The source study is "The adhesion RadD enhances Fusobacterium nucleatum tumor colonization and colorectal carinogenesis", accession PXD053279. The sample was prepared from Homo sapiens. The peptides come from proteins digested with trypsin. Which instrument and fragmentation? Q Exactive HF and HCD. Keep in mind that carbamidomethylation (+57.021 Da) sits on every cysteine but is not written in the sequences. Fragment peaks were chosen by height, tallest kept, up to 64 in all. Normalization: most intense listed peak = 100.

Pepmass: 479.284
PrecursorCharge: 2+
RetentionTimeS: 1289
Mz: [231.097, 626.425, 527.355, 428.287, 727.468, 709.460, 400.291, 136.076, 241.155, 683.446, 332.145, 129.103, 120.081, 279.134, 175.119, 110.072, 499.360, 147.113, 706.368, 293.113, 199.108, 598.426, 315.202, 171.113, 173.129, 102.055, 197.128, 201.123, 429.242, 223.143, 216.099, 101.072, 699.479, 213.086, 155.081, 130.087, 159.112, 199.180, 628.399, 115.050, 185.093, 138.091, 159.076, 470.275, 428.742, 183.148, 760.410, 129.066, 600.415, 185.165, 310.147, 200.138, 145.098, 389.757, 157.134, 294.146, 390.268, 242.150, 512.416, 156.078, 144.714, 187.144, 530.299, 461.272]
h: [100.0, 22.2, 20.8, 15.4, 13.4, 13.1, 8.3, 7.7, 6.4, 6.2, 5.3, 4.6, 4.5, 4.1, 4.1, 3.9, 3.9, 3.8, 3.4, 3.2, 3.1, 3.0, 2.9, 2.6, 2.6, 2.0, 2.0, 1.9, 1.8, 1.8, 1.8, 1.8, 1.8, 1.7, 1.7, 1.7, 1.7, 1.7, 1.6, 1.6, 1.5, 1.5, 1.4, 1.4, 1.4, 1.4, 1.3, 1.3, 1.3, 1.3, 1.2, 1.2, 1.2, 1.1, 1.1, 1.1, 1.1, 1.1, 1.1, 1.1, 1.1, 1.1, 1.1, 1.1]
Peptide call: TEEPIIKK [0.85]
Molecular formula: C43H76N10O14
Matched intensity: 46%
Bonds covered: 3 of 7
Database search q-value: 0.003
Taxon: Homo sapiens
Neutral mass: 956.553 Da
Residues whose order the peaks leave open: T1-E2, P4-K7
Peak annotations: 102.055: immonium E; 129.103: y_1-18; 130.087: y_1-17; 147.113: y_1; 213.086: b_2-18; 231.097: b_2; 332.145: a_3; 470.275: prec-18(2+); 598.426: y_5; 709.460: y_6-18; 727.468: y_6